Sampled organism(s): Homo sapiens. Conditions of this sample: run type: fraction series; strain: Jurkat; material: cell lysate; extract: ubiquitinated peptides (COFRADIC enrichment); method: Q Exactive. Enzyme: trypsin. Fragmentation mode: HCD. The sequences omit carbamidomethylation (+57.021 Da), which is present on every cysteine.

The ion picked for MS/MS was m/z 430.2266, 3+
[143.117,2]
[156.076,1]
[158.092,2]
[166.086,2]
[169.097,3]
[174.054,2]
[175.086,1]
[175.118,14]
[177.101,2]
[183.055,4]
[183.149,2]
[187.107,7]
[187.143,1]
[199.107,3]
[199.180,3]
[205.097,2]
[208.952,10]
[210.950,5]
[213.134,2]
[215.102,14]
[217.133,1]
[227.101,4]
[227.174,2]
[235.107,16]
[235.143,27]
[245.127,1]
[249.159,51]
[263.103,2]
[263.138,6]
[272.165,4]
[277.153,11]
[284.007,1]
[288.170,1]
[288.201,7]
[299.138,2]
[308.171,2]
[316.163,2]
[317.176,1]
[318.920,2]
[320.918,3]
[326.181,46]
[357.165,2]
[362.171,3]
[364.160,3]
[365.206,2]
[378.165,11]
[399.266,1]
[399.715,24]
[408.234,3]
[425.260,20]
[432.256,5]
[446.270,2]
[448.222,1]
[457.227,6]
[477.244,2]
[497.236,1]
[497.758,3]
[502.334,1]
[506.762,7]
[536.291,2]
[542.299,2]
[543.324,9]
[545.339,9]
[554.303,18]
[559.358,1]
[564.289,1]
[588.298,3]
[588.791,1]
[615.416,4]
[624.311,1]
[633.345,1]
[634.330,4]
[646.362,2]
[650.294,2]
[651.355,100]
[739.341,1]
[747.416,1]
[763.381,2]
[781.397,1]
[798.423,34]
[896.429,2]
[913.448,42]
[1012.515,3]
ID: LYVDFPQ(deam)HLR
ID confidence: 99%
Modifications: deamidation on Q7
Theoretical neutral mass: 1287.6612 Da
From protein: Signal transducer and activator of transcription 6 (STAT6, P42226)
Species: Homo sapiens
Precursor neutral mass: 1287.658 Da
Order not shown by the fragments: none
Explained peaks: y1-NH3 at 158.09; y1 at 175.12; VD-CO internal at 187.11; PQ(deam)-CO internal at 199.11; y3++ at 213.13; VD internal at 215.10; FP-CO internal at 217.13; PQ(deam) internal at 227.10; DF-CO internal at 235.11; YV-CO internal at 235.14; FP internal at 245.13; a2 at 249.16; DF internal at 263.10; YV internal at 263.14; b2 at 277.15; y2 at 288.20; y5++ at 326.18; VDF internal at 362.17; PQ(deam)H internal at 364.16; YVD internal at 378.17; y6++ at 399.72; y3-NH3 at 408.23; y3 at 425.26; y7-H2O++ at 448.22; y7++ at 457.23; PQ(deam)HL internal at 477.24; y8-H2O++ at 497.76; y8++ at 506.76; y4-H2O at 536.29; y4 at 554.30; y9++ at 588.30; y5-NH3 at 634.33; y5 at 651.36; y6-NH3 at 781.40; y6 at 798.42; y7-NH3 at 896.43; y7 at 913.45; y8 at 1012.52